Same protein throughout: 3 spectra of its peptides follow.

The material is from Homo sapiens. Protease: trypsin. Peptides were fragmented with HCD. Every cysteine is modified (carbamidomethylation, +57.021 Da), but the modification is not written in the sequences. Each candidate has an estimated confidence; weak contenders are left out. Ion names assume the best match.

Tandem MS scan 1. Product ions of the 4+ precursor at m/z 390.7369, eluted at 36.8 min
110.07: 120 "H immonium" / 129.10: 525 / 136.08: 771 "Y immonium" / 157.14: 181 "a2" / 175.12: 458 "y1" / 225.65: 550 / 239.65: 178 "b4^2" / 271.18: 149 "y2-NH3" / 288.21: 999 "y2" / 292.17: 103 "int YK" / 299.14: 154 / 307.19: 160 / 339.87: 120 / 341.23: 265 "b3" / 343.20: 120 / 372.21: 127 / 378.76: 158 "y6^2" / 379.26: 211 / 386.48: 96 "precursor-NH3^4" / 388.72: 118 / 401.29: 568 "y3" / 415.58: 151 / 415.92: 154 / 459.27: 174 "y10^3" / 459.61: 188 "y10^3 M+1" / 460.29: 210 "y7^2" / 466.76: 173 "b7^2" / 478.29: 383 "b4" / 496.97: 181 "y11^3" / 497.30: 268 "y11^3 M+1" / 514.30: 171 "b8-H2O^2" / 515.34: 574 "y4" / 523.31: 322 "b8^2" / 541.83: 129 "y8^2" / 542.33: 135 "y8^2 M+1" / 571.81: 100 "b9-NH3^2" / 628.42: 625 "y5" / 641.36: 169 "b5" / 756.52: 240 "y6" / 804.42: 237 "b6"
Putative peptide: ALRHYYKLNIIR
Match confidence: 99%

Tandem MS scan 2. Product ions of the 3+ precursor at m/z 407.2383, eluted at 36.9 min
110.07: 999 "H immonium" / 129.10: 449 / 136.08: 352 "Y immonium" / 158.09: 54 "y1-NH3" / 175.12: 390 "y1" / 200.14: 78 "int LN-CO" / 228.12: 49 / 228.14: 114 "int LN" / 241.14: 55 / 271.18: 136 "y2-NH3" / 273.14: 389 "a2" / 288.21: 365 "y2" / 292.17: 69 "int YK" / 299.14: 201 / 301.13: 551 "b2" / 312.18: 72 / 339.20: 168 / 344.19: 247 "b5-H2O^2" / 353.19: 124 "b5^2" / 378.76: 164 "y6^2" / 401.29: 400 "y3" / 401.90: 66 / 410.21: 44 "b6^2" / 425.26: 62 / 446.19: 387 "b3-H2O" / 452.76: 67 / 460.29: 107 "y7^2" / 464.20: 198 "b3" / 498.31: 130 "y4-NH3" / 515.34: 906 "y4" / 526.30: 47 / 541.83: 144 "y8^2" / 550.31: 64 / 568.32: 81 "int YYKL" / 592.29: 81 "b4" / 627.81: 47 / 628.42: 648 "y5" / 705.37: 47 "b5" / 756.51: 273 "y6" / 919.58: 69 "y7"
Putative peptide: HYYKLNIIR
Match confidence: 99%

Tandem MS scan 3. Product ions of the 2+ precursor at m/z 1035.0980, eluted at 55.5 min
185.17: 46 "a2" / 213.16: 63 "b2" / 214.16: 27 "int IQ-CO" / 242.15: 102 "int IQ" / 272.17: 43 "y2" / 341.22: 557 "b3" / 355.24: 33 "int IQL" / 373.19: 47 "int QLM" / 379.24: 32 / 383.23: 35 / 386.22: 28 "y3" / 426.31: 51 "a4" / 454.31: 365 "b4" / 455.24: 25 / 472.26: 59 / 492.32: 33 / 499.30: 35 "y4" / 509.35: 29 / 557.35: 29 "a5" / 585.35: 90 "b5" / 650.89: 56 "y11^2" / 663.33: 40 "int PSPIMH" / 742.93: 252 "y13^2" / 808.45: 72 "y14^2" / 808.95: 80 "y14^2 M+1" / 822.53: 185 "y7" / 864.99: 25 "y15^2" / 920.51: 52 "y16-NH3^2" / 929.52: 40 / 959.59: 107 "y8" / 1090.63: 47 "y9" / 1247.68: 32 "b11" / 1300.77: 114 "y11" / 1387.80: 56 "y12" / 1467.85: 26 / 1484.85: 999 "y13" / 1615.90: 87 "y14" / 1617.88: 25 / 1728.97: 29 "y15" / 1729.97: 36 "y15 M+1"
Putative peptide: VIQLMPSPIMHPLILNPR
Match confidence: 99%

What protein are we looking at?
Transcription factor ETV6 (ETV6, P41212).

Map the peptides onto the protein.
VIQLMPSPIMHPLILNPR (265-282), ALRHYYKLNIIR (397-408), HYYKLNIIR (400-408).

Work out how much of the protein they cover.
30 of 452 residues (7%).